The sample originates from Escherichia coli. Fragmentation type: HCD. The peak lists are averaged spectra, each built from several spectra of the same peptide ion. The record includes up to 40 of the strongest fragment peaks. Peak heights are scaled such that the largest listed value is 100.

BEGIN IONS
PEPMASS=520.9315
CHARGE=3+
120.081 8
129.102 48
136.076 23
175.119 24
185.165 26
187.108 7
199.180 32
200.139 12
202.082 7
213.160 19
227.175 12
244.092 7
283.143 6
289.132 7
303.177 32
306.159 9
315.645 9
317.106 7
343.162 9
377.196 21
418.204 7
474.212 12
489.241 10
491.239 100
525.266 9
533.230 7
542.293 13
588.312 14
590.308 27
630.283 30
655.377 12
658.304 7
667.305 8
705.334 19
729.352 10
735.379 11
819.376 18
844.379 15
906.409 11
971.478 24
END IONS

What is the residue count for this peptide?
Residue count: 14.

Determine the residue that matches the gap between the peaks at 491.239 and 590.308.
Spacing 99.069 -> valine (V), residue mass 99.068.

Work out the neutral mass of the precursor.
First m/z − 1.00728, then × 3: 1559.773 Da.

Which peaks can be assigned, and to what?
175.119 (y1), 200.139 (b2), 202.082 (int(SN)), 244.092 (int(DQ)), 289.132 (y2-NH3), 306.159 (y2), 317.106 (int(SND)), 343.162 (int(VDQ)), 377.196 (y3), 474.212 (y4-NH3), 491.239 (y4), 525.266 (b5-NH3), 542.293 (b5), 590.308 (y5), 655.377 (b6), 705.334 (y6), 819.376 (y7), 906.409 (y8), 971.478 (b9)

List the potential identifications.
AKVDQLSNDVNAMR
Assignment confidence: 99%

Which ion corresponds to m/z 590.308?
You are looking at y5 at m/z 590.308, which corresponds to the last 5 residues (VNAMR), charge 1+.

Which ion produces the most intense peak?
Ion: y4. m/z: 491.239. Corresponds to the last 4 residues (NAMR), charge 1+.

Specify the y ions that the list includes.
y1, y2, y3, y4, y5, y6, y7 and y8.